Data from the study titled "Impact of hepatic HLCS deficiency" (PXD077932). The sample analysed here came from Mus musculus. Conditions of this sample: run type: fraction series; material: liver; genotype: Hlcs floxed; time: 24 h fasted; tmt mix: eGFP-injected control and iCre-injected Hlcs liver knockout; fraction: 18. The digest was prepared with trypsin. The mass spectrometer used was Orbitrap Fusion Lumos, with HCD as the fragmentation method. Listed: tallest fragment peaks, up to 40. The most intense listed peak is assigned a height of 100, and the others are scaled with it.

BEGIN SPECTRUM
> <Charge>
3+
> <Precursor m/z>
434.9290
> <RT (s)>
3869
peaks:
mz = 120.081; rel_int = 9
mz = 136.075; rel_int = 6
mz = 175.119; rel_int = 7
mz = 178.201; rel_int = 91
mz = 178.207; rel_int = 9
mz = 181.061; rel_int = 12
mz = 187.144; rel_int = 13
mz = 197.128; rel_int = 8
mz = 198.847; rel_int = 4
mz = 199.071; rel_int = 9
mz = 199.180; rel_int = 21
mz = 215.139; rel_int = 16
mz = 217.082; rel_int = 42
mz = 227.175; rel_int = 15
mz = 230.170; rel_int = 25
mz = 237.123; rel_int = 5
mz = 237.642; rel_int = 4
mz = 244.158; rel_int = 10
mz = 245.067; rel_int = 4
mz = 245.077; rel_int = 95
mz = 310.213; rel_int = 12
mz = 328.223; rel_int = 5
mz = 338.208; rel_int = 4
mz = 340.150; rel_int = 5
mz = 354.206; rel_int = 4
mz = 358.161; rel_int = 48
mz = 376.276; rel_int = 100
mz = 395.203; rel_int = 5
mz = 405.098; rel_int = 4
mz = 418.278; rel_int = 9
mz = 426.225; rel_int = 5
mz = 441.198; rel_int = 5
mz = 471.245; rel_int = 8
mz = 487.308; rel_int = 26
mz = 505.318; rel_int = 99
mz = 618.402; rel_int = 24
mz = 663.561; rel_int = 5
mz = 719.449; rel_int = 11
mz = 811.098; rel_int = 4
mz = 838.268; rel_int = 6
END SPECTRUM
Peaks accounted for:
376.28	y(1)
505.32	y(2)
245.08	b(2)
358.16	b(3)
217.08	a(2)
487.31	y(2)-18
230.17	intact tag
618.40	y(3)
199.18	internal IL-28
215.14	internal LT
227.18	internal IL
187.14	internal LT-28
310.21	internal LLT-18
719.45	y(4)
244.16	y(2)-18^2
471.25	b(4)
197.13	internal LT-18
340.15	b(3)-18
328.22	internal LLT
Candidate: DEILLTLEK[TMT6plex] (99%)
Mods: a TMT 6/10/11-plex tag on K9 | Chemical formula: C56[13C]4H104N11[15N]O19 | Theoretical neutral mass: 1301.7645 Da | Mass error: +0.5 ppm | Matched intensity: 73% | Protein match: Mitochondrial-processing peptidase subunit alpha (Pmpca, Q9DC61) | Residues whose order the peaks leave open: D1-E2